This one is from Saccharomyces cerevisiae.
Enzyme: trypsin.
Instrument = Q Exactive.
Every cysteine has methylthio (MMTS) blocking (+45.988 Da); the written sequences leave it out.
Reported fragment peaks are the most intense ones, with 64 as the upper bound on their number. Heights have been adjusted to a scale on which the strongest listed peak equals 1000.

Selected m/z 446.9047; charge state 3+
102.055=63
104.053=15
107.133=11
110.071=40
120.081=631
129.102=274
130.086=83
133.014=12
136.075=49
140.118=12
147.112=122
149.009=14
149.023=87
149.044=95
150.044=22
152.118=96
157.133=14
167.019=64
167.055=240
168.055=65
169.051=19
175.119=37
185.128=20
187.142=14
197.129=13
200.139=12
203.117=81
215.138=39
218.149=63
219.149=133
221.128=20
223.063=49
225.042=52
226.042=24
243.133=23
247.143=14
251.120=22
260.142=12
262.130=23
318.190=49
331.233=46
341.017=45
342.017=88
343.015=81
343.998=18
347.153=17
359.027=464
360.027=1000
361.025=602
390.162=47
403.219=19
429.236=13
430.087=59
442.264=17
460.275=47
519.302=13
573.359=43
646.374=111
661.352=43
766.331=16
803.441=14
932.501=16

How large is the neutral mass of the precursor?
From (m/z − 1.00728) × 3 we get 1337.692 Da.

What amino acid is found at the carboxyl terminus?
It is lysine (K).

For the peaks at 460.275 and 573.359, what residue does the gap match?
Between the peaks lies a gap of 113.084, matching leucine or isoleucine (L/I), for which the residue mass is 113.084.

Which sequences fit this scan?
1. FMKETELELAK [99%]

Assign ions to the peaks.
102.055 -> Imm-E, 104.053 -> Imm-M, 120.081 -> Imm-F, 129.102 -> y1-H2O, 130.086 -> y1-NH3, 147.112 -> y1, 200.139 -> y2-H2O, 218.149 -> y2, 251.120 -> a2, 331.233 -> y3, 442.264 -> y4-H2O, 460.275 -> y4, 573.359 -> y5, 803.441 -> y7

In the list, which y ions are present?
y1, y2, y3, y4, y5 and y7.

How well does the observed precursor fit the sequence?
The mass error is +1.6 ppm, as the calculated m/z is 446.9040.

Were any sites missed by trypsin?
No cut occurred after K3, so the count is 1.

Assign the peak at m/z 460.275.
Ion y4 is the peak at m/z 460.275: the last 4 residues (ELAK), charge 1+.